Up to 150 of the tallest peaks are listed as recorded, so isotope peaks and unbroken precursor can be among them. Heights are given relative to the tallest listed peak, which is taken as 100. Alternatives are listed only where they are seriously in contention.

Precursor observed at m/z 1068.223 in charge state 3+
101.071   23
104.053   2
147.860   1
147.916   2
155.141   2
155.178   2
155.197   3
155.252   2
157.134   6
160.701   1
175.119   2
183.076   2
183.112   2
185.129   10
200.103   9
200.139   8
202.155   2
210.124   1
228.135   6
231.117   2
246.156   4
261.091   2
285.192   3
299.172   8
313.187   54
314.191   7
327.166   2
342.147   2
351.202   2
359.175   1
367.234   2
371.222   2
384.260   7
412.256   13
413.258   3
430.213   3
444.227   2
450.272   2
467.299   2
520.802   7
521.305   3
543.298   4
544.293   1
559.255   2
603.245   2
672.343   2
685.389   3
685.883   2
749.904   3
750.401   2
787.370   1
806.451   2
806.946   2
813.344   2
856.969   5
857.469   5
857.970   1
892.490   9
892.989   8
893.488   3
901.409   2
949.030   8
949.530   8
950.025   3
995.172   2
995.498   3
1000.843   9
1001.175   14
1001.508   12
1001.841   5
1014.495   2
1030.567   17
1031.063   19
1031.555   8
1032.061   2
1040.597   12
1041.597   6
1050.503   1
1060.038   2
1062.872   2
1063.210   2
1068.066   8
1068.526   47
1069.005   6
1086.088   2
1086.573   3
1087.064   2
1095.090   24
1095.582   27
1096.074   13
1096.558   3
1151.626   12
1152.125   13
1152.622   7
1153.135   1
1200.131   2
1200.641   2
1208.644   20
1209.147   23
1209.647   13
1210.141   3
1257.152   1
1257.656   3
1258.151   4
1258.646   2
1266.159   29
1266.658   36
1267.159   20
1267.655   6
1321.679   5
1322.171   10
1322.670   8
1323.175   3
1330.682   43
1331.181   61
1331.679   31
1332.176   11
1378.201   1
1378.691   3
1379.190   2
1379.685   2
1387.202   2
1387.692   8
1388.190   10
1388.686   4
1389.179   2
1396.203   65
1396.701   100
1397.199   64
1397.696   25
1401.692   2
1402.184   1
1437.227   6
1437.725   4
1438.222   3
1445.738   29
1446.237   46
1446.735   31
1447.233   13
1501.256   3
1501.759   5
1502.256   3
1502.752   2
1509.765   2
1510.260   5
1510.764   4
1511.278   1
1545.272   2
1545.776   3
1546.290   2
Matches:
1. IAQVMEDNLEYLATLETIDNGKPIREAR (secure, 99%)
PTMs: none; Molecular formula: C138H228N38O47S; Monoisotopic mass: 3201.6340 Da; Bonds covered: 19 of 27; Taxon: Cellulophaga lytica; Observed mass: 3201.647 Da
Fragment annotation: y1 = 175.119; y2 = 246.156; y6++ = 371.222; y9 = 1040.597; y9++ = 520.802; y13++ = 749.904; y14++ = 806.451; y15++ = 856.969; y16++ = 892.490; y17++ = 949.030; y18++ = 1030.567; y19++ = 1095.090; y20++ = 1151.626; y21++ = 1208.644; y22++ = 1266.159; y23++ = 1330.682; y24++ = 1396.203; y25++ = 1445.738; y26++ = 1509.765; y27++ = 1545.272; b2 = 185.129; b3 = 313.187; b4 = 412.256; b5 = 543.298; b6 = 672.343; b7 = 787.370; b8 = 901.409; b9 = 1014.495; y19-NH3++ = 1086.573; y21-NH3++ = 1200.131; y22-H2O++ = 1257.152; y22-NH3++ = 1257.656; y23-H2O++ = 1321.679; y23-NH3++ = 1322.171; y24-H2O++ = 1387.202; y24-NH3++ = 1387.692; y25-NH3++ = 1437.227; y26-NH3++ = 1501.256; a2 = 157.134; a3 = 285.192; a4 = 384.260; int AQ = 200.103; int QV-CO = 200.139; int QV = 228.135; int VM = 231.117; int ME = 261.091; int AQV = 299.172; int QVM = 359.175; int AQVM = 430.213; immonium Q = 101.071; immonium M = 104.053; b3 isotope = 314.191; b4 isotope = 413.258; y9++ isotope = 521.305; y13++ isotope = 750.401; y14++ isotope = 806.946; y15++ isotope = 857.469; y15++ 2nd isotope = 857.970; y16++ isotope = 892.989; y16++ 2nd isotope = 893.488; y17++ isotope = 949.530; y17++ 2nd isotope = 950.025; y18++ isotope = 1031.063; y9 isotope = 1041.597; y20++ isotope = 1152.125; y20++ 2nd isotope = 1152.622; y21-NH3++ isotope = 1200.641; y21++ isotope = 1209.147; y21++ 2nd isotope = 1209.647; y21++ 3rd isotope = 1210.141; y22-NH3++ isotope = 1258.151; y22-NH3++ 2nd isotope = 1258.646; y22++ isotope = 1266.658; y22++ 2nd isotope = 1267.159; y22++ 3rd isotope = 1267.655; y23-NH3++ isotope = 1322.670; y23-NH3++ 2nd isotope = 1323.175; y23++ isotope = 1331.181; y23++ 2nd isotope = 1331.679; y23++ 3rd isotope = 1332.176; y24-NH3++ isotope = 1388.190; y24-NH3++ 2nd isotope = 1388.686; y24-NH3++ 3rd isotope = 1389.179; y24++ isotope = 1396.701; y24++ 2nd isotope = 1397.199; y24++ 3rd isotope = 1397.696; y25-NH3++ isotope = 1437.725; y25-NH3++ 2nd isotope = 1438.222; y25++ isotope = 1446.237; y25++ 2nd isotope = 1446.735; y25++ 3rd isotope = 1447.233; y26-NH3++ isotope = 1501.759; y26-NH3++ 2nd isotope = 1502.256; y26-NH3++ 3rd isotope = 1502.752; y26++ isotope = 1510.260; y26++ 2nd isotope = 1510.764; y26++ 3rd isotope = 1511.278; y27++ isotope = 1545.776; y27++ 2nd isotope = 1546.290

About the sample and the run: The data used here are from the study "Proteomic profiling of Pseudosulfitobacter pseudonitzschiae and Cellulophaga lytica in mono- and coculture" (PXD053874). Species listed for the study: Cellulophaga lytica and Pseudosulfitobacter pseudonitzschiae. Recorded for this sample: material: cells from agar colonies; medium: RMAR agar (1.2% agar). The peptides result from digestion with trypsin. Note that the data were acquired on Orbitrap Exploris 480 with HCD fragmentation.